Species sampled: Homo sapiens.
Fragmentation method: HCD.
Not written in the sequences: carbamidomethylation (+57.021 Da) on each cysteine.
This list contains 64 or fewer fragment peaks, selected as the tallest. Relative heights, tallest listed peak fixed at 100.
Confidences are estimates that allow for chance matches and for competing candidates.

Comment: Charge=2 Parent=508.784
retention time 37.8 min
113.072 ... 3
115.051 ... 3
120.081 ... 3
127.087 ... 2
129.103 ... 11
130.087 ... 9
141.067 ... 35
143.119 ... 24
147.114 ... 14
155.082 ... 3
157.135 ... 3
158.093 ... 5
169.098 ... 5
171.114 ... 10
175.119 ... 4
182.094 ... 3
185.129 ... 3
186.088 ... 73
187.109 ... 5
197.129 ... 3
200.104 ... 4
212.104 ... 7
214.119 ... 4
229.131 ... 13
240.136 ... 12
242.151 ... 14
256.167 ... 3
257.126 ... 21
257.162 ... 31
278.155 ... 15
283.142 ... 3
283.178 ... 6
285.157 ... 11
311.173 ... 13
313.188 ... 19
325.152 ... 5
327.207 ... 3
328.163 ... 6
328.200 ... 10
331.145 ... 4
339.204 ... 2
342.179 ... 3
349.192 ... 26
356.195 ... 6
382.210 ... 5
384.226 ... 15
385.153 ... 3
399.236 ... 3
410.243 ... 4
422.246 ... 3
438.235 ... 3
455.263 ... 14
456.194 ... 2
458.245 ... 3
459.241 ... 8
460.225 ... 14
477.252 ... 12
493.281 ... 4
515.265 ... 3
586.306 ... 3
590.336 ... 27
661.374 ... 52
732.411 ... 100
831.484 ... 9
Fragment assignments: 115.051 = b2; 129.103 = y1-H2O; 130.087 = y1-NH3; 143.119 = int(AV-CO); 147.114 = y1; 157.135 = int(AL-CO); 158.093 = a3; 171.114 = int(AV); 185.129 = int(AL); 186.088 = b3; 200.104 = int(QA); 242.151 = int(LQ); 256.167 = int(AAL); 257.162 = a4; 278.155 = y2; 285.157 = b4; 313.188 = int(ALQ); 328.200 = a5; 331.145 = int(QAM); 349.192 = y3; 356.195 = b5; 384.226 = int(AALQ); 459.241 = y4-H2O; 460.225 = y4-NH3; 477.252 = y4; 590.336 = y5; 661.374 = y6; 732.411 = y7; 831.484 = y8
Match: GGAVAALQAMK (99%)
Modifications: none
Elemental formula: C43H77N13O13S
Matched intensity: 72%
Backbone bonds with an ion: 9 of 10
Species: Homo sapiens